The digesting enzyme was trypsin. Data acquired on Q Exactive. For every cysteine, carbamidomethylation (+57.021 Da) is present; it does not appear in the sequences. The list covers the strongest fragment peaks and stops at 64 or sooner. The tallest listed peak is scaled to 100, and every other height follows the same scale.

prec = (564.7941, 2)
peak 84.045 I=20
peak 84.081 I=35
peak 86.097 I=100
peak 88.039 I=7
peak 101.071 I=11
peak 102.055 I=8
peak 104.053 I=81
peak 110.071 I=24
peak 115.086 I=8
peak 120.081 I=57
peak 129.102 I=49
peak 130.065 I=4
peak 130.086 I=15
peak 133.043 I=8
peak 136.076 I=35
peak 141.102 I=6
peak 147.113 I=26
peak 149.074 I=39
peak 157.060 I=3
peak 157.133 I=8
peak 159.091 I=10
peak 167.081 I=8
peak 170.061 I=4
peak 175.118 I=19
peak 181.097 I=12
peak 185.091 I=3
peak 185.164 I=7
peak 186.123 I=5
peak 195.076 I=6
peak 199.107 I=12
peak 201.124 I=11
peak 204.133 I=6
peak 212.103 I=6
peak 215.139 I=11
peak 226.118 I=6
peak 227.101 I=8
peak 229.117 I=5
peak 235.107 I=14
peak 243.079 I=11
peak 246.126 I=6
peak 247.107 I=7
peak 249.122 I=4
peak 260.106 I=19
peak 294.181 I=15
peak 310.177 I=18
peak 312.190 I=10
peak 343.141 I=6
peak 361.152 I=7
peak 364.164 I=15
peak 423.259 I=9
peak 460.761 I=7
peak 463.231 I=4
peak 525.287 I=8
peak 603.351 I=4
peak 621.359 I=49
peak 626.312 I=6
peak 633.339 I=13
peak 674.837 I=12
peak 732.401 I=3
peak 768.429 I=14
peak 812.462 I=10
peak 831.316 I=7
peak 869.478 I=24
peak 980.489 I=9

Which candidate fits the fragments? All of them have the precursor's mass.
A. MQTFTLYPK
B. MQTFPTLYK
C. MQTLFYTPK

Answer: B, MQTFPTLYK. b and y ions that find a matching peak: 6 for A, 8 for B and 5 for C.

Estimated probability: 99%
Marked peaks:
86.097 immonium L/I
104.053 immonium M
120.081 immonium F
129.102 y(1)-H2O
621.359 y(5)
84.081 immonium K-NH3
136.076 immonium Y
147.113 y(1)
869.478 y(7)
84.045 immonium Q-NH3
260.106 b(2)
310.177 y(2)
294.181 internal PTL-H2O
130.086 y(1)-NH3
768.429 y(6)
199.107 internal PT
181.097 internal PT-H2O
101.071 immonium Q
215.139 internal TL
243.079 b(2)-NH3
312.190 internal PTL
423.259 y(3)
361.152 b(3)
343.141 b(3)-H2O
603.351 y(5)-H2O
249.122 internal TF